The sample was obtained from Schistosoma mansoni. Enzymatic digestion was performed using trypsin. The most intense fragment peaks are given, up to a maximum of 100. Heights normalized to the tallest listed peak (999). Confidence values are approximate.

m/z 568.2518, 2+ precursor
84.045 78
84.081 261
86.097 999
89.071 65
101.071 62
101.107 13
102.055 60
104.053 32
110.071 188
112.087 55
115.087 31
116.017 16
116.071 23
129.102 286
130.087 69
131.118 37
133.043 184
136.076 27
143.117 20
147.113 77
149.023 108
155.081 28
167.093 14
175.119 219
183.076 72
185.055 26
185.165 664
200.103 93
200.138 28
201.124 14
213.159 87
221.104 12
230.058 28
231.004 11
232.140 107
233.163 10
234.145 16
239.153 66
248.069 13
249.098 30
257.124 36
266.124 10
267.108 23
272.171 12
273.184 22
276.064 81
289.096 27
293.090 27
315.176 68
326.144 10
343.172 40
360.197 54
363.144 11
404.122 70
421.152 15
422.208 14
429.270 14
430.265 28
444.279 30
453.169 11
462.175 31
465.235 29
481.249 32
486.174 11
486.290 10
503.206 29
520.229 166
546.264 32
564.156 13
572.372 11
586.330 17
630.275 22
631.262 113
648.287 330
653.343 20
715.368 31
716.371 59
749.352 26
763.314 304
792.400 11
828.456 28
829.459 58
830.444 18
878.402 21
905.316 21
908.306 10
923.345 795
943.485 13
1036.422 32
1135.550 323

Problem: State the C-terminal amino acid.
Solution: R = arginine.

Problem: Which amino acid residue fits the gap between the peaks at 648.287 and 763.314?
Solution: Between the peaks lies a gap of 115.027, matching aspartate (D), for which the residue mass is 115.027.

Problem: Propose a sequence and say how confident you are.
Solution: {"VIC(cam)DQC(cam)QGR": "very strong"}

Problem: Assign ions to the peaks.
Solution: 175.12 (y(1)+); 232.14 (y(2)+); 360.20 (y(3)+); 520.23 (y(4)+); 648.29 (y(5)+); 763.31 (y(6)+); 923.35 (y(7)+); 462.18 (y(7)++); 1036.42 (y(8)+); 213.16 (b(2)+); 343.17 (y(3)-NH3+); 503.21 (y(4)-NH3+); 631.26 (y(5)-NH3+); 453.17 (y(7)-H2O++); 185.17 (a(2)+); 248.07 (internal C(cam)D-CO); 276.06 (internal C(cam)D); 289.10 (internal QC(cam)); 404.12 (internal C(cam)DQ); 564.16 (internal C(cam)DQC(cam)); 84.05 (imm Q-NH3); 86.10 (imm L/I); 101.07 (imm Q); 112.09 (imm R-NH3); 133.04 (imm C(cam))